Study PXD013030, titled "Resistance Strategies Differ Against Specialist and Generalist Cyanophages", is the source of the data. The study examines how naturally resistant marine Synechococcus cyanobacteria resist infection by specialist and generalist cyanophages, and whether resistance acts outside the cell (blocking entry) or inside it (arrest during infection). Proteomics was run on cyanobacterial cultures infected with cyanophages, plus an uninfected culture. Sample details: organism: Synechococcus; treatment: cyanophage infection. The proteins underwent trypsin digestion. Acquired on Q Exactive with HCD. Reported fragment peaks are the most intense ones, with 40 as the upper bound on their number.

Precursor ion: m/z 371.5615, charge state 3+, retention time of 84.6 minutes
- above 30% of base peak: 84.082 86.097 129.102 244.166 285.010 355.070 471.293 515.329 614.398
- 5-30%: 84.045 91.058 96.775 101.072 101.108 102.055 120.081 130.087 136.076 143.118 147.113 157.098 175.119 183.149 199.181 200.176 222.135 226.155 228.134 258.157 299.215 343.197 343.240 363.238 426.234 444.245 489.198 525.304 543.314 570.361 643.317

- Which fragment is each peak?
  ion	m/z
y1 +K	147.113
y2 +P	244.166
y5 +GAV	471.293
y6 +V	570.361
b3 +KVD	343.197
b4 +T	444.245
b5 +V	543.314
y1-H2O	129.102
y1-NH3	130.087
y2-H2O	226.155
b4-H2O	426.234
b5-H2O	525.304
a1	101.108
a2	200.176
internal VGA	228.134
K-NH3 immonium	84.082

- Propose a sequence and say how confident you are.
  KVDTVVGAVPK
Est. probability: 0.99

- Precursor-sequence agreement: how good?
  Taking 371.5606 as the calculated m/z, the error equals +2.3 ppm.

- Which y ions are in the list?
  y1, y2, y5 and y6.

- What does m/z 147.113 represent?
  It is y1 at m/z 147.113: the last residue (K), charge 1+.